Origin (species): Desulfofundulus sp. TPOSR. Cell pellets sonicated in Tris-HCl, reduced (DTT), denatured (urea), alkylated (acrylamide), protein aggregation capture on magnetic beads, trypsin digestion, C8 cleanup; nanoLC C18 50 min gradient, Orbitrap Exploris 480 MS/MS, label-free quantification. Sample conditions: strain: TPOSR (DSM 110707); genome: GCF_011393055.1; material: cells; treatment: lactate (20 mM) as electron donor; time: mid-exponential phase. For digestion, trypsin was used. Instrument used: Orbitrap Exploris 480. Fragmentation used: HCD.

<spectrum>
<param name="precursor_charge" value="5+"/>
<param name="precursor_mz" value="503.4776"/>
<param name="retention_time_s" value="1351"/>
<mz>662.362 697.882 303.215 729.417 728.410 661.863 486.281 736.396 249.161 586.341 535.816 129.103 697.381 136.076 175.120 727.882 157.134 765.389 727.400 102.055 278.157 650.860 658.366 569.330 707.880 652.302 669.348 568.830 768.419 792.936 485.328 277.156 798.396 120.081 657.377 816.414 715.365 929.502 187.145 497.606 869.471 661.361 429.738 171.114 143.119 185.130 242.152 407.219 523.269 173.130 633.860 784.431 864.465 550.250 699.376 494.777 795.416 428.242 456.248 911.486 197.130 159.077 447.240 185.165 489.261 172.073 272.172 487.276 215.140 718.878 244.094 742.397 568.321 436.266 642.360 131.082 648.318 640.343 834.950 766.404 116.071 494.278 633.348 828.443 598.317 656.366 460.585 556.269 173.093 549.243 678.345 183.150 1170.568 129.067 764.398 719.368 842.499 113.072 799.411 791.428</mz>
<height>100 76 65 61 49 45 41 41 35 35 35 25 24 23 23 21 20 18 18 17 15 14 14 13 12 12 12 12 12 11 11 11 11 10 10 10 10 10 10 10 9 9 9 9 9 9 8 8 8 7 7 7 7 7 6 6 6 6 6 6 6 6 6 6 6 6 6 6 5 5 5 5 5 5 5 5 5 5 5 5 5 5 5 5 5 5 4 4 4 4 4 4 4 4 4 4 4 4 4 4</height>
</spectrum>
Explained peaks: [(175.12, "y1"), (303.22, "y2"), (278.16, "y4++"), (429.74, "y6++"), (486.28, "y7++"), (535.82, "y8++"), (586.34, "y9++"), (650.86, "y10++"), (707.88, "y11++"), (736.40, "y12++"), (792.94, "y13++"), (171.11, "b2"), (715.37, "b7"), (828.44, "b8"), (929.50, "b9"), (699.38, "b19+++"), (727.40, "y12-H2O++"), (727.88, "y12-NH3++"), (784.43, "y13-NH3++"), (834.95, "y14-NH3++"), (911.49, "b9-H2O"), (456.25, "b9-H2O++"), (598.32, "b12-H2O++"), (143.12, "a2"), (556.27, "FRHD internal"), (102.06, "imm. E"), (120.08, "imm. F")]
Proposed peptide: IGTGEKELTLGNETVLFRHDKR (confidence 99%)
PTMs: none
Elemental formula: C109H181N33O35
Calculated monoisotopic mass: 2512.3398 Da
Error: +4.7 ppm
Intensity explained: 33%
Bond coverage: 15 of 21
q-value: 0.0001
Measured neutral mass: 2512.352 Da